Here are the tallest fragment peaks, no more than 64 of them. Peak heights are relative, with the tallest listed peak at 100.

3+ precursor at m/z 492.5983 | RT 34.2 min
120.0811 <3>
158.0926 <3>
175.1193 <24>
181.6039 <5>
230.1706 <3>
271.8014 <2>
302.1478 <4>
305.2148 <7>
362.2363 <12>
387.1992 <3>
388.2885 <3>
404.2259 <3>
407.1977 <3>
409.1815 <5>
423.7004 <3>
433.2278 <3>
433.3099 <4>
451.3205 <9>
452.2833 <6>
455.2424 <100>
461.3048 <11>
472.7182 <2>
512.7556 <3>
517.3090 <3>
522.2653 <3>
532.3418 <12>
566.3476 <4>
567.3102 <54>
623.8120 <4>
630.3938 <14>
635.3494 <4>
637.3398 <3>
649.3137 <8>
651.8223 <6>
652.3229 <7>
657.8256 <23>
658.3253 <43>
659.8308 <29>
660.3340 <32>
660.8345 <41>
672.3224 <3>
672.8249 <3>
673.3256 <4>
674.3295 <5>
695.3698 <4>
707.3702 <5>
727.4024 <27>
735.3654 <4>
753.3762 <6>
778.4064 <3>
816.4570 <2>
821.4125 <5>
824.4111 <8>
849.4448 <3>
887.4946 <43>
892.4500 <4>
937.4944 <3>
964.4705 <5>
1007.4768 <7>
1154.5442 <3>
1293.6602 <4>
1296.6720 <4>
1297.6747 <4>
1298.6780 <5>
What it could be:
  (tmtpro)-FDAGELITQR + a sodium ion in place of a proton (+21.982 Da) (site open) | 90%
Fragment annotation: 455.24 (y8 2+), 567.31 (b2), 175.12 (y1), 630.39 (y5), 305.21 (intact tag), 1007.48 (y9-NH3), 452.28 (b1), 821.41 (y7-NH3), 892.45 (y8-NH3), 695.37 (b4), 512.76 (y9 2+), 158.09 (y1-NH3), 517.31 (y4), 387.20 (y3-NH3), 404.23 (y3), 120.08 (immonium F)

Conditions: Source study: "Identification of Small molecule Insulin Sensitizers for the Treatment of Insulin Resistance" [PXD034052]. The specimen is from Mus musculus. Experimental condition: multiplex: pooled TMTpro-16plex channels of mixed experimental conditions. Proteolysis was carried out with trypsin. Acquisition details: instrument Orbitrap Eclipse, fragmentation HCD.